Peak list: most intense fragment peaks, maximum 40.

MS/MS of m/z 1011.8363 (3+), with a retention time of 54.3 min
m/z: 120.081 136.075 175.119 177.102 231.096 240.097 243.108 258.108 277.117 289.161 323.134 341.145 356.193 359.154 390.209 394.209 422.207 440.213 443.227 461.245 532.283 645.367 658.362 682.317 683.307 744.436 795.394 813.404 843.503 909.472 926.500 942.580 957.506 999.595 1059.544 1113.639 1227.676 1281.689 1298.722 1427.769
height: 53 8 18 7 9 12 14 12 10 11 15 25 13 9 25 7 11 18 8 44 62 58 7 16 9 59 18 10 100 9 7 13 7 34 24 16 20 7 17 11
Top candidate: EQTVNQLLTEMDGFEANNGVVVLAATNR, probability 99%
Modified residues: none
Calculated monoisotopic mass: 3032.4873 Da
Mass error: -0.1 ppm
Intensity explained: 90%
Order not shown by the fragments: E1-Q2, V4-L7, T9-F14
Labelled peaks:
- 120.081: imm(F)
- 175.119: y1
- 231.096: internal TE
- 240.097: b2-H2O
- 243.108: internal NQ
- 258.108: b2
- 277.117: internal FE
- 289.161: y2
- 341.145: b3-H2O
- 356.193: internal NQL
- 359.154: b3
- 390.209: y3
- 440.213: b4-H2O
- 443.227: internal QTVN
- 461.245: y4
- 532.283: y5
- 645.367: y6
- 682.317: b6-H2O
- 683.307: b6-NH3
- 744.436: y7
- 795.394: b7-H2O
- 813.404: b7
- 843.503: y8
- 909.472: b8-NH3
- 926.500: b8
- 942.580: y9
- 999.595: y10
- 1113.639: y11
- 1227.676: y12
- 1281.689: y13-NH3
- 1298.722: y13
- 1427.769: y14

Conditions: The sample was prepared from Prorocentrum donghaiense. Conditions of this sample: material: cells (field phytoplankton); setting: coastal sea, dinoflagellate bloom area; extract: tryptic peptides, high-pH reversed-phase fraction. The digest was prepared with trypsin. Fragmentation: HCD; instrument: Q Exactive HF.